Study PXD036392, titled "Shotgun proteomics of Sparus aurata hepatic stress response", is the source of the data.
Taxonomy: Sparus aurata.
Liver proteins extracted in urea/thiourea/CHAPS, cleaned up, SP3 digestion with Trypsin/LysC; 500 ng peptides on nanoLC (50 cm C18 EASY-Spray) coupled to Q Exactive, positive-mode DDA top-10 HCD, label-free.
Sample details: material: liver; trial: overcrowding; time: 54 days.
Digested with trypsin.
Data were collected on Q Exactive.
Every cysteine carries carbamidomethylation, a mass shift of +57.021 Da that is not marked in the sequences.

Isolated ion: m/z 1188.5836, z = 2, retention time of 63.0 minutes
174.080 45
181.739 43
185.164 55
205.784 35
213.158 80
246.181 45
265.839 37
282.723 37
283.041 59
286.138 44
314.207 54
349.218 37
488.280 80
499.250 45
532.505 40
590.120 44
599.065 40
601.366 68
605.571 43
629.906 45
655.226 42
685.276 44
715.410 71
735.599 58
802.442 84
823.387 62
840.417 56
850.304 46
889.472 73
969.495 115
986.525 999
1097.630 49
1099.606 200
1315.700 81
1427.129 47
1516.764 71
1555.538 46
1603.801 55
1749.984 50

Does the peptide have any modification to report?
Nope.

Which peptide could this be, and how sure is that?
VITETDNSDSSQLPSSNLNQVK
How sure: confident, 99%
Other possibilities: none

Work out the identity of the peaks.
986.525 y9
1099.606 y10
969.495 y9-NH3
802.442 y7
213.158 b2
488.280 y4
889.472 y8
1516.764 y14
715.410 y6
601.366 y5
185.164 a2
1603.801 y15
314.207 b3
246.181 y2
499.250 int PSSNL